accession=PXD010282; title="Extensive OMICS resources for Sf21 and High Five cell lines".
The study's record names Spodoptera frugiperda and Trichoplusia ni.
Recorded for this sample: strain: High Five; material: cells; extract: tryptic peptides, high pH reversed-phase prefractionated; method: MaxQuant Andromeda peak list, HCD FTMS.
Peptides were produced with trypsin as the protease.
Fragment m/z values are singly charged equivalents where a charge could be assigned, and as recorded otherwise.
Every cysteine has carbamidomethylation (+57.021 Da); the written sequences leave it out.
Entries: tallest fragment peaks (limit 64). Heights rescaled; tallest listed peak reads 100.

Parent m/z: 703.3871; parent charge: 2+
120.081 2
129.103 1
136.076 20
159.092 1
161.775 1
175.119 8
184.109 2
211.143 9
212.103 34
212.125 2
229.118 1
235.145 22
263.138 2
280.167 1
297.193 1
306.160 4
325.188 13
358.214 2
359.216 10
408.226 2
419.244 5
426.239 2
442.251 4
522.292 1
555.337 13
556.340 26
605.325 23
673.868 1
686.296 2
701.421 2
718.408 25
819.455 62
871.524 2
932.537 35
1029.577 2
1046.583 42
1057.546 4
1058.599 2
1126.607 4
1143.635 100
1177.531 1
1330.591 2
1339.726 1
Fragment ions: 136.08 imm(Y) | 159.09 imm(W) | 175.12 y1 | 184.11 internal PN-CO | 212.10 internal PN | 235.15 a2 | 263.14 b2 | 306.16 y2 | 325.19 internal PNI | 419.24 y3 | 605.33 y4 | 718.41 y5 | 819.46 y6 | 932.54 y7 | 1046.58 y8 | 1126.61 y9-NH3 | 1143.64 y9
Interpretation: VYPNITLWLMR
Estimated confidence: 0.99
Modified residues: none
Formula: C67H104N16O15S
Theoretical neutral mass: 1404.7588 Da
Intensity explained: 80%
Protein match: Glutathione S-transferase 1-like (LOC113499293, A0A7E5W5L7)
Position in protein: 180-190
Neutral mass: 1404.760 Da